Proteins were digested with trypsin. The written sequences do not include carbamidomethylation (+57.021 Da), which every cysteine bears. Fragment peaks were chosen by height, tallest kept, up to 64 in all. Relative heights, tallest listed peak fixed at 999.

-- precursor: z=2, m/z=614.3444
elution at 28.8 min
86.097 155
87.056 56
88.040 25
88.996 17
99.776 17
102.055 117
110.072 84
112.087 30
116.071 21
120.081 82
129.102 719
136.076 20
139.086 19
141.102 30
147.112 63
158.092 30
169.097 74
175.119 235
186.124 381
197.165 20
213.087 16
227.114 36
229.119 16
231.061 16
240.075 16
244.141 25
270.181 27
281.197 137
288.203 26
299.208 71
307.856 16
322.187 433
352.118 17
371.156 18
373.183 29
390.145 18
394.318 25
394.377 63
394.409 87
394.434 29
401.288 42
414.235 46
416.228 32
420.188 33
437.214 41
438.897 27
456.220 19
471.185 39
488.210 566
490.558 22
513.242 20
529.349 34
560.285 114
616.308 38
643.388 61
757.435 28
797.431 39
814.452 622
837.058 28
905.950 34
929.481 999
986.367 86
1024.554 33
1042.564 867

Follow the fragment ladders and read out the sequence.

Precursor (2+) at m/z 614.3444: neutral mass 1226.674 Da.

The y series goes from the C-terminus, and its starting value is water plus a proton (19.018):
y1 175.119: +156.101 = R
y2 288.203: +113.084 = L/I
y3 401.288: +113.085 = L/I
y4 529.349: +128.061 = Q
y5 643.388: +114.039 = N
y6 757.435: +114.047 = N
y7 814.452: +57.017 = G
y8 929.481: +115.029 = D
y9 1042.564: +113.083 = L/I
MH+ minus the last y ion: 185.12 = maybe G + K; order not shown

b ladder as read from the N-terminus, with a proton (1.007) as the base:
b2 186.124: +185.117 = maybe G + K; order not shown
b3 299.208: +113.084 = L/I
b4 414.235: +115.027 = D

Putting the steps together: [185.117]LDGNNQLLR. This is not a full sequence. Leu and Ile weigh the same, so both are written L.

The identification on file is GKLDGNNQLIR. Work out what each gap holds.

- GK: calculated 185.116, observed 185.117
The whole peptide comes to 1226.673 Da, against 1226.674 measured.

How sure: 99%
Peak labels:
86.10: imm. L/I
87.06: imm. N
88.04: imm. D
112.09: imm. R-NH3
158.09: y1-NH3
169.10: b2-NH3
175.12: y1
186.12: b2
229.12: int LD
281.20: b3-H2O
288.20: y2
299.21: b3
401.29: y3
414.24: b4
529.35: y4
643.39: y5
757.44: y6
797.43: y7-NH3
814.45: y7
929.48: y8
1024.55: y9-H2O
1042.56: y9